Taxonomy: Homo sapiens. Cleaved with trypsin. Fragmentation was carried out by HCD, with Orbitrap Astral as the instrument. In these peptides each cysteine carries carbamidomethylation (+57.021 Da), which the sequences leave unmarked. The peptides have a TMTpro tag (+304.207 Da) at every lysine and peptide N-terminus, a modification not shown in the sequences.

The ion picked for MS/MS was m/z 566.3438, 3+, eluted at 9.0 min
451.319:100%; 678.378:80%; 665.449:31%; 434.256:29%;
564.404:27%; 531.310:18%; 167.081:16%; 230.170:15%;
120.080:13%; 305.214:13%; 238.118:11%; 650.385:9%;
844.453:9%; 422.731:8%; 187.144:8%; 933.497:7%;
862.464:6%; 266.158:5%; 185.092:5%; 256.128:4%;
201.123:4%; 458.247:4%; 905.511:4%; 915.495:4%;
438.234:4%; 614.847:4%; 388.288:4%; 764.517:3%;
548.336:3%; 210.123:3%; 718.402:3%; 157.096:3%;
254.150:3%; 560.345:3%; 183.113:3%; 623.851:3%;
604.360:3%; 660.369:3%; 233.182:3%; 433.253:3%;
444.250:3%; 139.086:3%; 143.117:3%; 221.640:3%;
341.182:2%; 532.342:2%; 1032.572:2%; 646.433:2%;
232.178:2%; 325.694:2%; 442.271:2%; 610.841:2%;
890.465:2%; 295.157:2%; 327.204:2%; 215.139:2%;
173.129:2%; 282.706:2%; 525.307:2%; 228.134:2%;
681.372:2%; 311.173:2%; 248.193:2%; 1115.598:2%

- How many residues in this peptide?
  Residues: 10.

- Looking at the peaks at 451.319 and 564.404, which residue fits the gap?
  The residue matching the gap of 113.085 is leucine or isoleucine (L/I), residue mass 113.084.

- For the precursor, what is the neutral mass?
  The value is 1696.010 Da, the product of (m/z − 1.00728) and 3.

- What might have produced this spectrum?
  EPFPSAVTIK
Probability: 99%

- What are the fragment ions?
  y1+ +K 451.319, y2+ +I 564.404, y2++ 282.706, y3+ +T 665.449, y4+ +V 764.517, b1+ +E 434.256, b2+ +P 531.310, b3+ +F 678.378, b5+ +PS 862.464, b6+ +A 933.497, b7+ +V 1032.572, b3-H2O+ 660.369, b5-H2O+ 844.453, b6-H2O+ 915.495, b8-H2O+ 1115.598, a3+ 650.385, parent-H2O+++ 560.345, PS-CO internal 157.096, PS-H2O internal 167.081, VT-CO internal 173.129, VT-H2O internal 183.113, PS internal 185.092, TI-CO internal 187.144, VT internal 201.123, TI internal 215.139, PSA-H2O internal 238.118, PSA internal 256.128, imm(F) 120.080, whole tag 305.214

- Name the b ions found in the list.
  b1, b2, b3, b5, b6 and b7.

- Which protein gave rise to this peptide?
  Voltage-dependent calcium channel subunit alpha-2/delta-1 (CACNA2D1, P54289), residues 25 to 34.

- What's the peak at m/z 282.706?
  The signal at m/z 282.706 is annotated y2++: the last 2 residues (IK), charge 2+.

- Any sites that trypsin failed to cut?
  Count: 0.